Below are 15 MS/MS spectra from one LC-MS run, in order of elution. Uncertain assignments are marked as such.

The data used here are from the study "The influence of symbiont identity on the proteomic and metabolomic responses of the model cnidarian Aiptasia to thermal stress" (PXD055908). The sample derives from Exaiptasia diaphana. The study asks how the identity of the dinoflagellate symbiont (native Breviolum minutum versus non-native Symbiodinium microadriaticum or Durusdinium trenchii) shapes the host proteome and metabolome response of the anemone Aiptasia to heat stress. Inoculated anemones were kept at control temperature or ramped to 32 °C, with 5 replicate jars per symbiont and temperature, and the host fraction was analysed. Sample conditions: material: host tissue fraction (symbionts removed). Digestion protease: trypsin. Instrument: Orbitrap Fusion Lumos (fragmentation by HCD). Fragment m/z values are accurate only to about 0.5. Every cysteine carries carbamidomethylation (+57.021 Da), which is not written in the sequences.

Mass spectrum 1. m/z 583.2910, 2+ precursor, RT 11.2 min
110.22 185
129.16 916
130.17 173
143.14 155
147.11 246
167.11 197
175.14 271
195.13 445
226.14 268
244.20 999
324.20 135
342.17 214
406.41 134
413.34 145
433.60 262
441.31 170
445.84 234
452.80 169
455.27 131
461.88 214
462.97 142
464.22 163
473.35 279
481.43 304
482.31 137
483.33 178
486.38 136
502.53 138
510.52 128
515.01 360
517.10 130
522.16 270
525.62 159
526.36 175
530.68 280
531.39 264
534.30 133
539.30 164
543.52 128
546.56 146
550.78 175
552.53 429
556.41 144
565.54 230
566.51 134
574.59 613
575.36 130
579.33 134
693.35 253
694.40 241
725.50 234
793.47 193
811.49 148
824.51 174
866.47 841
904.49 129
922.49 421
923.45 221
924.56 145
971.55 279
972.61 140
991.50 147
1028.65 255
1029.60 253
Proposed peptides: no peptide assigned

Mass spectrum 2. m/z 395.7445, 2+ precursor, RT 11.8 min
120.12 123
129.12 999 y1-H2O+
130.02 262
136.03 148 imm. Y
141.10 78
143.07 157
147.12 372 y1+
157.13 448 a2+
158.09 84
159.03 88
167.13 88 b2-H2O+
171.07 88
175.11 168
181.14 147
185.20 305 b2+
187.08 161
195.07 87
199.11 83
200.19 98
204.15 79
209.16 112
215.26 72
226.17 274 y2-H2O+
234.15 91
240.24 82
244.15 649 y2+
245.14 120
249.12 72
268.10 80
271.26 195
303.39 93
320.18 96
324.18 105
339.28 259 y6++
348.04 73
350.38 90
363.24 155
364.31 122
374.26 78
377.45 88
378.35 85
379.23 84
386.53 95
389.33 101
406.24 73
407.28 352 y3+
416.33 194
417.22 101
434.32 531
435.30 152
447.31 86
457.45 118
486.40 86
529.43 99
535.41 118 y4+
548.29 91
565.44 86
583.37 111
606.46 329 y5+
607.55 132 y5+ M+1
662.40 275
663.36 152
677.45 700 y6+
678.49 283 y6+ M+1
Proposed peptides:
* IAAKYPK [highly likely]
Cleavages seen: 6 of 6; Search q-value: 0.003

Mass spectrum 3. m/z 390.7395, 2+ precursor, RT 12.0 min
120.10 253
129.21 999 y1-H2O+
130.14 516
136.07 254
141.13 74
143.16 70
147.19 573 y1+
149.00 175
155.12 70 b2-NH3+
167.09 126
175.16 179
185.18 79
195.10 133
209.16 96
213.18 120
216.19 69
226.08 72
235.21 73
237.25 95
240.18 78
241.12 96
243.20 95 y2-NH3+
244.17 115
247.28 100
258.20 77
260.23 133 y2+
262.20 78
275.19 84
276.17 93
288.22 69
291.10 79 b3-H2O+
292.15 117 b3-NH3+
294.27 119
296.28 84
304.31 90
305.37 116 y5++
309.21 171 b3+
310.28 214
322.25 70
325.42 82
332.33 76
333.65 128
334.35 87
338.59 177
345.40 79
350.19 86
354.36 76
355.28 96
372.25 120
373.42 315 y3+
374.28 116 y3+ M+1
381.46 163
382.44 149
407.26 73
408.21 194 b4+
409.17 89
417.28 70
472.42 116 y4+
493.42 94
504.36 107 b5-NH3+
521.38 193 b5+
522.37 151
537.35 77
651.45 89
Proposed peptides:
* NGHVLIK [almost certain]
Cleavages seen: 5 of 6; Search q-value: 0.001; Protein match: Eukaryotic translation initiation factor 5A (A0A913YV48); Position in protein: 28-34

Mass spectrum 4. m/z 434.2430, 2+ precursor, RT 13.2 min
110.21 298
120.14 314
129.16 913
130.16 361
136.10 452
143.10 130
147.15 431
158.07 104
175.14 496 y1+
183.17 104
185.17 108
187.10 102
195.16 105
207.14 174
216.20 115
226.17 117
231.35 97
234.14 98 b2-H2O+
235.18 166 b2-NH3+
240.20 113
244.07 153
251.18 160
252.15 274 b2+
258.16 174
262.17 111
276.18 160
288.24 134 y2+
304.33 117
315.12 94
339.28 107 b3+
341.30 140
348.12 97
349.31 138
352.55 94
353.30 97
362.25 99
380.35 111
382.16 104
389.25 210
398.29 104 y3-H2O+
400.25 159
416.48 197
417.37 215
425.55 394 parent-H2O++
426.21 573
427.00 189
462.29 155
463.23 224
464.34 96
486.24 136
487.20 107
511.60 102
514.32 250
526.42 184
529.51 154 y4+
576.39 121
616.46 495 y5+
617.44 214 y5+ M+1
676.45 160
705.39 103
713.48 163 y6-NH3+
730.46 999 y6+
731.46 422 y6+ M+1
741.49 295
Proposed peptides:
* HNSLQLR [highly likely]
Cleavages seen: 5 of 6; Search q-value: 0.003; Protein match: Ribosomal protein L15 (A0A913XGQ6); Position in protein: 195-201

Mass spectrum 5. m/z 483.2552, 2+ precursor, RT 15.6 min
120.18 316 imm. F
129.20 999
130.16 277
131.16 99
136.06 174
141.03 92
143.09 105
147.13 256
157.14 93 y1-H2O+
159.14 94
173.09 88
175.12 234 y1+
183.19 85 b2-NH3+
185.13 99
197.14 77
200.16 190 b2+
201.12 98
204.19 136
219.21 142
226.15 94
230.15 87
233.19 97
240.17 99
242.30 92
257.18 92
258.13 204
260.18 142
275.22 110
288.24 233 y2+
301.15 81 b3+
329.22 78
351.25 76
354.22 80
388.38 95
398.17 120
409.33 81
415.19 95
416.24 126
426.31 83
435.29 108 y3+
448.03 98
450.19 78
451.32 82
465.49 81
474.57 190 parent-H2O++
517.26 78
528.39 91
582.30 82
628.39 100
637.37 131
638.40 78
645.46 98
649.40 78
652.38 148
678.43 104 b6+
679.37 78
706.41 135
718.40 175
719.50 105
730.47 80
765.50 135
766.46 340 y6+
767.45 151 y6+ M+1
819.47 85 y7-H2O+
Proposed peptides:
* QATTEFIR [more likely than not]
* AKEFSDLR [less likely]
The evidence is split between these peptides.

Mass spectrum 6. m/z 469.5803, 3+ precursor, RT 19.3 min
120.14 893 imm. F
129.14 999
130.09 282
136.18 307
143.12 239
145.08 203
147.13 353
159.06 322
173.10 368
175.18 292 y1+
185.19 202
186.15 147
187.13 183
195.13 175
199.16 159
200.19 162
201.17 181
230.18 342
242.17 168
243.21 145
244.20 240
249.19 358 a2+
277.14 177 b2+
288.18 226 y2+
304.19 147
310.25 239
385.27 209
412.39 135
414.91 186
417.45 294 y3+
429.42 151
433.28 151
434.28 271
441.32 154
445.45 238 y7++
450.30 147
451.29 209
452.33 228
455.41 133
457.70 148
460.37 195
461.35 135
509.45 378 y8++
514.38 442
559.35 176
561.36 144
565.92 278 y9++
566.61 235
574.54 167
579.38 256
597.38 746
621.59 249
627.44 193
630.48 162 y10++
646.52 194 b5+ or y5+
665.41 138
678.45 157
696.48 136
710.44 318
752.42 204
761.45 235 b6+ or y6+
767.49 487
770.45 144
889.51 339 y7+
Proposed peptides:
* FELKKDNDELR [highly likely]
Cleavages seen: 7 of 10; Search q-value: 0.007; Protein match: Uncharacterized protein (A0A913XP83); Position in protein: 311-321

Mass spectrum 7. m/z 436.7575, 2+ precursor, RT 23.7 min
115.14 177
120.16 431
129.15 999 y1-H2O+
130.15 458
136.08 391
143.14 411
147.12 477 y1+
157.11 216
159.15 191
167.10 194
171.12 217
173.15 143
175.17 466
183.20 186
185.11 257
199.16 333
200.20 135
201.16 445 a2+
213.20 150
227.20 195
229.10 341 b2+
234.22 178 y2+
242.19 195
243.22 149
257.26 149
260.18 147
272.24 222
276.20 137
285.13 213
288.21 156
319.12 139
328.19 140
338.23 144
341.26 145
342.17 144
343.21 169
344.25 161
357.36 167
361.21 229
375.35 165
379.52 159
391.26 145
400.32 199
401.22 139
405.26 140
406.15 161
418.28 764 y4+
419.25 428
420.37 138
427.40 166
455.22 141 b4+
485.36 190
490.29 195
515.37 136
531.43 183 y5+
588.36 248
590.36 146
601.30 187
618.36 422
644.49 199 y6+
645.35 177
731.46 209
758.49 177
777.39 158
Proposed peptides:
* VEIIPSSK [more likely than not]

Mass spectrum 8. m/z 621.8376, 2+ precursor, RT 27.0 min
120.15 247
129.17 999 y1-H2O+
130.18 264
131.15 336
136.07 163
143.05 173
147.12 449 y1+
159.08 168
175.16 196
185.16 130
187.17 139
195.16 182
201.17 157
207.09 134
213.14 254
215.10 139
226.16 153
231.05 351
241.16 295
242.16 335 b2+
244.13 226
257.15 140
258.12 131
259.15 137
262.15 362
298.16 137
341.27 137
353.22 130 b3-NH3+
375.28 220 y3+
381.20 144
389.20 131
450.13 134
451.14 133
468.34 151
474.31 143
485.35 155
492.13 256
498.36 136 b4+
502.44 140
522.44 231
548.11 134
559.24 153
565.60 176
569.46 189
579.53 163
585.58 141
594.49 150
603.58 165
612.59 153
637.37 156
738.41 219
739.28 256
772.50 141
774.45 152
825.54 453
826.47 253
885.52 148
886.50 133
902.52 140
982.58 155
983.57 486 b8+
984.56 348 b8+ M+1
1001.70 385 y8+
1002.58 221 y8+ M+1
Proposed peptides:
* LQQQQIEDLK [about even]

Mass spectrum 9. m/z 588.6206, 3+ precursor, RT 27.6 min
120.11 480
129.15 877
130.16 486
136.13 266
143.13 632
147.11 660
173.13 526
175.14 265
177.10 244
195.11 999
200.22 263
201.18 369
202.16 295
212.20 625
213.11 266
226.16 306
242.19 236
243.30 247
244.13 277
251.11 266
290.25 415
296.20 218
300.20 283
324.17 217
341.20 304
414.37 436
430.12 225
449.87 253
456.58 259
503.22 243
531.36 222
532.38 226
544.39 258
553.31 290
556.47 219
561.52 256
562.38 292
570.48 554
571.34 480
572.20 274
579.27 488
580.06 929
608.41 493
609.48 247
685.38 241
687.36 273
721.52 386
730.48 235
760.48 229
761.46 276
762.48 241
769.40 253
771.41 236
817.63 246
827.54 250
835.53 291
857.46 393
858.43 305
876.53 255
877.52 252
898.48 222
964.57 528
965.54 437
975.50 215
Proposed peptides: no reliable match

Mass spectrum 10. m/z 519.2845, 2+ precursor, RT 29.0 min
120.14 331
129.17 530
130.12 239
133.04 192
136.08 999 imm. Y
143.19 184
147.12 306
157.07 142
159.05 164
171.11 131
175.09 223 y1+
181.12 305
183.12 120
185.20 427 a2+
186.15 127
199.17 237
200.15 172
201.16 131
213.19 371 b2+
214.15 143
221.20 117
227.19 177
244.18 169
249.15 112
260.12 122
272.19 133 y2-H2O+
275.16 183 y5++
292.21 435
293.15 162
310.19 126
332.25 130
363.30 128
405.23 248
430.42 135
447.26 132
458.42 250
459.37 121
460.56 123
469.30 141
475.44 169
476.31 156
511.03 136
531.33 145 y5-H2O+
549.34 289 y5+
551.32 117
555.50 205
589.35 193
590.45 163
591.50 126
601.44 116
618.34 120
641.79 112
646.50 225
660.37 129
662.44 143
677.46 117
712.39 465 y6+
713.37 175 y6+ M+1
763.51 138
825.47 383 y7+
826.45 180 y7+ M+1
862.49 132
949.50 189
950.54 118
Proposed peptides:
* VLLYGTTDR [more likely than not]

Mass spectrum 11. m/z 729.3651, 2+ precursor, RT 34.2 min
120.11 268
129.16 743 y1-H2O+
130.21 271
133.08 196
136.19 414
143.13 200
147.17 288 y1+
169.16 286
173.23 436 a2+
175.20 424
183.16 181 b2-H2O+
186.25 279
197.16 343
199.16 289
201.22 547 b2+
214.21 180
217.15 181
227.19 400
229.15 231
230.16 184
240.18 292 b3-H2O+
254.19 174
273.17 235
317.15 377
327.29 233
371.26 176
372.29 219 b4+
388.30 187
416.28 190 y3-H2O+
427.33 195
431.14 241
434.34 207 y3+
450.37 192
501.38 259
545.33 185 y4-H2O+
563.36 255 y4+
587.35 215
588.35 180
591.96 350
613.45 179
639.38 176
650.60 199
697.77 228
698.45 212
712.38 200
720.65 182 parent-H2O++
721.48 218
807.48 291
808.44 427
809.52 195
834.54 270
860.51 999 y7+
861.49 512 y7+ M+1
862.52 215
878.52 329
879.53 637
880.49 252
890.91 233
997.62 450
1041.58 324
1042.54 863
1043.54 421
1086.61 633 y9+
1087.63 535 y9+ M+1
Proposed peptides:
* VTGNPEPTVEWTK [highly likely]
Cleavages seen: 6 of 12; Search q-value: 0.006; Protein match: non-specific serine/threonine protein kinase (A0A913YCT5); Position in protein: 13728-13740

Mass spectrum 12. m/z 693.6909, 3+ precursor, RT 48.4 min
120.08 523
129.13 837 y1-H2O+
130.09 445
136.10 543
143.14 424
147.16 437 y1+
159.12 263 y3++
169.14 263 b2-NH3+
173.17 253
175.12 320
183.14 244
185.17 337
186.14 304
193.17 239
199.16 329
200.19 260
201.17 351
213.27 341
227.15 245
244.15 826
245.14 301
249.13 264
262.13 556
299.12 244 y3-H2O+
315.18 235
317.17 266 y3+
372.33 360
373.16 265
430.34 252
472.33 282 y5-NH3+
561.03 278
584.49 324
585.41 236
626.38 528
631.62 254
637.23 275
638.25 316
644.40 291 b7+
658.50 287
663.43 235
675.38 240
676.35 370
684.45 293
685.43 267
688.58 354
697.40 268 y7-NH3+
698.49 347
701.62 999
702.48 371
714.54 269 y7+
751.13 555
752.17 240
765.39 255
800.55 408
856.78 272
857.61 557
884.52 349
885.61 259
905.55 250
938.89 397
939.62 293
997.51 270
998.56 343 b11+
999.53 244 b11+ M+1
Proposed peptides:
* GQKGSEGPSGIGRPGPQGDIGK [highly likely]
Cleavages seen: 5 of 21; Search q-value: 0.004; Protein match: Collagen IV NC1 domain-containing protein (A0A913YTV5); Position in protein: 355-376

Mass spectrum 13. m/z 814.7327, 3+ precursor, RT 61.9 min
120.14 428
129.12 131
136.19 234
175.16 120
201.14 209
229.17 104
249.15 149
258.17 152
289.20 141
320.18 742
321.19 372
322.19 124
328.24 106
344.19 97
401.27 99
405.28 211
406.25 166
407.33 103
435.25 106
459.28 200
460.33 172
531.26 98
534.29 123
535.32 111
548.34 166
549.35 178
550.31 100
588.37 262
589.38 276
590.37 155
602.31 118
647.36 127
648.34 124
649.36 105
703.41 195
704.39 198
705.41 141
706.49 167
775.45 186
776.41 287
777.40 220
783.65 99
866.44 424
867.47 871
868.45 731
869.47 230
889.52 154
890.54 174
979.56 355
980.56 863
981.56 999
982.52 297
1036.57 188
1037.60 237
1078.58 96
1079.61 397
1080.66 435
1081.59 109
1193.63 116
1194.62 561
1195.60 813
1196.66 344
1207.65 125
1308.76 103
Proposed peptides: no peptide assigned

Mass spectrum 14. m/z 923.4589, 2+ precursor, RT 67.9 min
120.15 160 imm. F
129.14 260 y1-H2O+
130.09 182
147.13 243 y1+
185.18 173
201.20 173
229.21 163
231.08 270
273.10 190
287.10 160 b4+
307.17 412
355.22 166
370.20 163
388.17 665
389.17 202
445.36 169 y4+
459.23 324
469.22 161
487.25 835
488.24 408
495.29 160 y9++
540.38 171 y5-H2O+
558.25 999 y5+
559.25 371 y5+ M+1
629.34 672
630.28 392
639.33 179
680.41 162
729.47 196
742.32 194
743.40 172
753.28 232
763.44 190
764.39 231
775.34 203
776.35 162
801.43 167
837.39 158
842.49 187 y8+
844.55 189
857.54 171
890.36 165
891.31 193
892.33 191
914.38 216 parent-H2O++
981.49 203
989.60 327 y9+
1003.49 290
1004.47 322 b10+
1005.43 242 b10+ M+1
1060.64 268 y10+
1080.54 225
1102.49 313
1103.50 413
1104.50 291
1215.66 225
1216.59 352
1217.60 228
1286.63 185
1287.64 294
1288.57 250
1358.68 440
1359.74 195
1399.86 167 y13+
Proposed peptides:
* GGGDCPELAFNGIINAIK [highly likely]
Cleavages seen: 8 of 17; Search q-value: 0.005

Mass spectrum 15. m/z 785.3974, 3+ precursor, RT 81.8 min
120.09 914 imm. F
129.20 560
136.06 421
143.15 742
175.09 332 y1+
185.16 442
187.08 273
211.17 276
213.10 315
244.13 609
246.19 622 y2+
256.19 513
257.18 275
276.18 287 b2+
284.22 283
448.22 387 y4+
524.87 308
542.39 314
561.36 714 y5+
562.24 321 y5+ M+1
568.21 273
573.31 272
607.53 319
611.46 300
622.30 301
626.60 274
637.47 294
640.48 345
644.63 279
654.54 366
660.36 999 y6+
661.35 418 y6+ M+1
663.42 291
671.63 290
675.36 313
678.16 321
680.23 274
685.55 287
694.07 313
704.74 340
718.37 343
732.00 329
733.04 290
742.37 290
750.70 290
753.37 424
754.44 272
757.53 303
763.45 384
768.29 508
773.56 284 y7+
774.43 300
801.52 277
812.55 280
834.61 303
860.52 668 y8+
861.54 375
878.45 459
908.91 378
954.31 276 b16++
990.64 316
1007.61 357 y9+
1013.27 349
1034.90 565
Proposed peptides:
* FKLIDDEEEDLFSLVISDAR [almost certain]
Cleavages seen: 9 of 19; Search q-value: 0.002; Protein match: non-specific serine/threonine protein kinase (A0A913YCT5); Position in protein: 7739-7758